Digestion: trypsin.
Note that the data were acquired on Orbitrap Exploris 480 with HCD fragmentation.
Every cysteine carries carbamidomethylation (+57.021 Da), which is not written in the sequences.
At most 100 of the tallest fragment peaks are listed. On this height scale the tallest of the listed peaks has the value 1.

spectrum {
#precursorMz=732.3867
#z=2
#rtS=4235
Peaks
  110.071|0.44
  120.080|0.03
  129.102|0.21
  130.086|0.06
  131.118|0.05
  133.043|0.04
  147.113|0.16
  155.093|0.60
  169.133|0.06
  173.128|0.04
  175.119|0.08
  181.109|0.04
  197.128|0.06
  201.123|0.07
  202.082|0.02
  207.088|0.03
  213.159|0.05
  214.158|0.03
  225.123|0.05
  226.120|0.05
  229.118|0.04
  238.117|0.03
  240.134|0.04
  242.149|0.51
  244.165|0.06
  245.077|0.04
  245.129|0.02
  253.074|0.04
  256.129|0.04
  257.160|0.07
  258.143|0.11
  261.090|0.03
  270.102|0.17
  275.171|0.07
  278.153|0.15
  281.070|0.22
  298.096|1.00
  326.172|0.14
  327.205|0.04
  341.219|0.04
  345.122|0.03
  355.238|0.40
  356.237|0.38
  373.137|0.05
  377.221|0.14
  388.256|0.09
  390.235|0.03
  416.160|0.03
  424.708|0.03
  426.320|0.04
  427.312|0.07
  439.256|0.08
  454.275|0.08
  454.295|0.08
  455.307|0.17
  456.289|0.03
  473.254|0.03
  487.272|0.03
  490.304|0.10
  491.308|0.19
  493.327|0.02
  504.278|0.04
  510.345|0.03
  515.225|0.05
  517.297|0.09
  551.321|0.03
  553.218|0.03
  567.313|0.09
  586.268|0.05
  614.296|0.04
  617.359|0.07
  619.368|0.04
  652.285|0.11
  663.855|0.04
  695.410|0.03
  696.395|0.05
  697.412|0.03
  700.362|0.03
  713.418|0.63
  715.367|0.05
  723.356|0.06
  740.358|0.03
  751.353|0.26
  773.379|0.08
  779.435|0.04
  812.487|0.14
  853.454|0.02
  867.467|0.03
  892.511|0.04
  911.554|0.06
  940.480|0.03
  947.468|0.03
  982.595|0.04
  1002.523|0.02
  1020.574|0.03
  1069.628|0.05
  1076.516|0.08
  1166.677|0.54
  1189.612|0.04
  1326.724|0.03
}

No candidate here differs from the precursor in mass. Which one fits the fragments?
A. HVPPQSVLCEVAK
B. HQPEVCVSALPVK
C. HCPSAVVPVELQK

C
b and y ions matched to peaks: 3 for A, 3 for B and 19 for C.

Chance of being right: 0.99
Identified fragments:
298.096	b2
713.418	y6
1166.677	y11
242.149	internal LQ
110.071	H immonium
751.353	b7
129.102	y1-H2O
270.102	a2
147.113	y1
812.487	y7
326.172	internal PVE
258.143	y2-NH3
652.285	b6
517.297	y4
388.256	y3
567.313	internal PVELQ
439.256	internal PVEL
1076.516	b10
257.160	y2-H2O
275.171	y2
201.123	internal VE-CO
197.128	internal VP
130.086	y1-NH3
169.133	internal VP-CO
723.356	a7
911.554	y8
696.395	y6-NH3
1069.628	y10
256.129	internal PSA
133.043	C(cam) immonium
663.855	y12++
1189.612	b11
229.118	internal VE
982.595	y9
551.321	internal PSAVVP
416.160	internal CPSA
553.218	b5
947.468	b9
695.410	y6-H2O
424.708	b8++
238.117	internal PSA-H2O
345.122	internal CPS